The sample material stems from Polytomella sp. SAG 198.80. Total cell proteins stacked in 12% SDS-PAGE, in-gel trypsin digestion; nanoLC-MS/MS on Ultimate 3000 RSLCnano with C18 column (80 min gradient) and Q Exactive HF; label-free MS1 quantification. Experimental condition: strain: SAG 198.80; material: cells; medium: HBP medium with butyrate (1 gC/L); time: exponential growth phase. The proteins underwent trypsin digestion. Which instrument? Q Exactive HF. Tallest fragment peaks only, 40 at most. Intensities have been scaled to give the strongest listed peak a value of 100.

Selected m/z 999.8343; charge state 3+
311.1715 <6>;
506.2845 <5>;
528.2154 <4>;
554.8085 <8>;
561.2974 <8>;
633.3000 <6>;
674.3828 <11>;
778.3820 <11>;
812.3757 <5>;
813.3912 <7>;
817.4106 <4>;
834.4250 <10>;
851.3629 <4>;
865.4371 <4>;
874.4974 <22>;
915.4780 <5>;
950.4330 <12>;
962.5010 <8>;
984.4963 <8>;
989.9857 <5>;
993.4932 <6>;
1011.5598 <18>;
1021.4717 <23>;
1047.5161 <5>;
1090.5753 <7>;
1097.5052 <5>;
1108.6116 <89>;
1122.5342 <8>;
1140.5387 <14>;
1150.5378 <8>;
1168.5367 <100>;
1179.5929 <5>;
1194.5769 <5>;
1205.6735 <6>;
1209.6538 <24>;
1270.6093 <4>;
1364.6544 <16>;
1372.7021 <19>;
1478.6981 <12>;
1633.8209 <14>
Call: AVGEGQVHGDAFPVNFYTPHSILSQAQK (confidence 0.99)
Mods: none
Formula: C135H201N37O41
Precursor mass error: +1.0 ppm
Matched intensity: 82%
Cleavages seen: 14 of 27
Precursor neutral mass: 2996.481 Da
Residues the ladder does not order: A1-H8, G9-D10, S21-I22, S24-K28
Labelled peaks: b12 (1168.5367); y10 (1108.6116); y11 (1209.6538); b11 (1021.4717); y8 (874.4974); y12 (1372.7021); y9 (1011.5598); b14 (1364.6544); a12 (1140.5387); y14 (1633.8209); b10 (950.4330); b15 (1478.6981); b8 (778.3820); y6 (674.3828); y5 (561.2974); y10 2+ (554.8085); b12-H2O (1150.5378); b16 2+ (813.3912); int. PVN (311.1715); b13 2+ (633.3000); y16 2+ (915.4780); y9 2+ (506.2845); b21-NH3 2+ (1097.5052); y14 2+ (817.4106)